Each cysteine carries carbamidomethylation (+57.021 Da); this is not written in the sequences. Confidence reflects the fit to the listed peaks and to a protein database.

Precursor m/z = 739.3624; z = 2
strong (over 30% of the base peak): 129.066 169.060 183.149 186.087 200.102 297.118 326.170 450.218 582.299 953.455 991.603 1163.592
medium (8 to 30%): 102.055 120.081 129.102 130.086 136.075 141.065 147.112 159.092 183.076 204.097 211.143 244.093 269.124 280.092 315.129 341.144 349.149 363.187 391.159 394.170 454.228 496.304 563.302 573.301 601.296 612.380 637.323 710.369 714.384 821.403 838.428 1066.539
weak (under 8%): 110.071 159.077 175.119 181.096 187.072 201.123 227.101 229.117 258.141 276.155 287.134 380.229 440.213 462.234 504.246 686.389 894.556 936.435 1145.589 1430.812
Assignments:
147.112	y1
276.155	y2
363.187	y3
450.218	y4
563.302	y5
710.369	y6
838.428	y7
953.455	y8
1066.539	y9
1163.592	y10
582.299	y10^2
187.072	b2
315.129	b3
129.102	y1-H2O
130.086	y1-NH3
258.141	y2-H2O
821.403	y7-NH3
936.435	y8-NH3
1145.589	y10-H2O
637.323	y11-H2O^2
169.060	b2-H2O
297.118	b3-H2O
394.170	b4-H2O
102.055	a1
159.077	a2
287.134	a3
183.149	int(PL-CO)
186.087	int(GQ)
201.123	int(IS)
211.143	int(PL)
229.117	int(LD)
244.093	int(DQ)
326.170	int(PLD)
391.159	int(DQF)
454.228	int(QPLD)
504.246	int(LDQF)
601.296	int(PLDQF)
714.384	int(PLDQFI)
120.081	immonium F
Call: EGQPLDQFISSEK
Reliability: very strong
PTMs: none | Elemental formula: C64H100N16O24 | Precursor mass error: +0.4 ppm | Backbone bonds with an ion: 11 of 12 | Protein: Uncharacterized protein (PTTT1_LOCUS12891, A0A8J9S1Z5) | Position in protein: 500-512 | Taxon: Phaeodactylum tricornutum | Observed mass: 1476.710 Da | Order taken from the database: E1-G2

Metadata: organism=Phaeodactylum tricornutum. The protein sample was treated with trypsin for digestion. What were the spectra measured on? Q Exactive Plus.